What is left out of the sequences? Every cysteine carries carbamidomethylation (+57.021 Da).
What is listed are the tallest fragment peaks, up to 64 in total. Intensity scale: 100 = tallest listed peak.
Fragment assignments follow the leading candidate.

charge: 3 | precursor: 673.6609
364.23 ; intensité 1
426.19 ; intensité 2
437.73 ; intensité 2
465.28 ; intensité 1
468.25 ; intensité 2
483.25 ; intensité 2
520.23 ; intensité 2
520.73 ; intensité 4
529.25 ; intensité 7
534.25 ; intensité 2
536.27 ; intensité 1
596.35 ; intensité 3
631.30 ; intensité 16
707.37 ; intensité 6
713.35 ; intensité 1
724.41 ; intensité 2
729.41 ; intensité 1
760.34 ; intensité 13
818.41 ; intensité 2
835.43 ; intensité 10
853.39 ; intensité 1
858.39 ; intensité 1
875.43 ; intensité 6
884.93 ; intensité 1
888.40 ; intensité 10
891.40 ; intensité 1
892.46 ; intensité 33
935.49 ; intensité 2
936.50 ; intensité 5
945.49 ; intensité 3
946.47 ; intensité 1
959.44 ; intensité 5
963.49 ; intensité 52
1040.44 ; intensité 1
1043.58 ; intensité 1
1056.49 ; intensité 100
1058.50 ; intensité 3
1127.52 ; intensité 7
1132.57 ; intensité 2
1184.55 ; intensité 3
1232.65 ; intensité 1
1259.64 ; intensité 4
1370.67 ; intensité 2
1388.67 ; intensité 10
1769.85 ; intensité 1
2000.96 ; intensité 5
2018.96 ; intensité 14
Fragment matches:
y4+: 534.25
y5+ +P: 631.30
y6+ +E: 760.34
y7+ +Q: 888.40
y8+ +A: 959.44
y9+ +P: 1056.49
y10+ +A: 1127.52
y11+ +G: 1184.55
y17++: 884.93
b3+ +LHL: 364.23
b4+ +T: 465.28
b7+ +GGQ: 707.37
b8+ +Q: 835.43
b9+ +G: 892.46
b10+ +A: 963.49
b13+ +PAQ: 1259.64
b14+ +E: 1388.67
y9-NH3++: 520.23
b8-NH3+: 818.41
b9-NH3+: 875.43
b9-H2O++: 437.73
b10-H2O+: 945.49
b10-NH3+: 946.47
b14-H2O+: 1370.67
a10+: 935.49
p+: 2018.96
PAQE internal: 426.19
Interpretation: LHLTGGQQGAPAQEPTEER, confident, 99%
Mods: none; Molecular formula: C84H135N27O31; Monoisotopic mass: 2017.9817 Da; Error: -10.3 ppm; Matched intensity: 87%; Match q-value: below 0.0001; Protein match: UDP-N-acetylglucosamine diphosphorylase (PDIGIT_LOCUS12813, A0A9W4XT37); Organism: Periconia digitata; Order not fixed by the main ion series: L1-H2, G5-Q7, T16-R19

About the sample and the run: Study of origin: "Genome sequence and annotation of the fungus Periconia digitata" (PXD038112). The sample analysed here came from Periconia digitata. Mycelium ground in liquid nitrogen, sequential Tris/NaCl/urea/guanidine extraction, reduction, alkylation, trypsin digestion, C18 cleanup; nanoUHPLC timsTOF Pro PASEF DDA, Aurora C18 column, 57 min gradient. Sample conditions: strain: Y3 (CNCM I-4278); material: mycelium. The peptides result from digestion with trypsin. MS instrument: timsTOF Pro.